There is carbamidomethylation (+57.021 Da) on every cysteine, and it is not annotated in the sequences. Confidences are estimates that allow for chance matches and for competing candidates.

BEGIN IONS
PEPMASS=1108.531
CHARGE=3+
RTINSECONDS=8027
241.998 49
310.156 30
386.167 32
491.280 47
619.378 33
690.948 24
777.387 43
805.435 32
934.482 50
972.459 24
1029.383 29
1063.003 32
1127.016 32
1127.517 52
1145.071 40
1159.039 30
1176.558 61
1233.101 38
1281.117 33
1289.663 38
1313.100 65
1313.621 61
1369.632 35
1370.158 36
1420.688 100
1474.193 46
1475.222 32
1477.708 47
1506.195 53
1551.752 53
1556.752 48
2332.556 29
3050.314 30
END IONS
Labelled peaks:
386.167,internal NVGD
491.280,y5
619.378,y6
805.435,y8
934.482,y9
972.459,b9
1127.016,y18++
1127.517,y18++ isotope
1176.558,y19++
1233.101,y20++
1281.117,y21-CH4SO++
1289.663,y12
1313.100,y21++
1369.632,y22++
1420.688,y13
1474.193,y25-CH4SO++
1477.708,y24++
1506.195,y25++
1551.752,y14
Suggested sequence: VNVGDTLCIVEAM(+15.99)K(+226.08)MMNQIEADKSGTVK (0.80)
Neutral mass: 3322.571 Da

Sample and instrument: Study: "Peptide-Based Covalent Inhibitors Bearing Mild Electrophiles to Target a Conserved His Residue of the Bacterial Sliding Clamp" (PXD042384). The biological material was derived from Escherichia coli. The peptides come from proteins digested with trypsin. Acquisition was done on Q Exactive.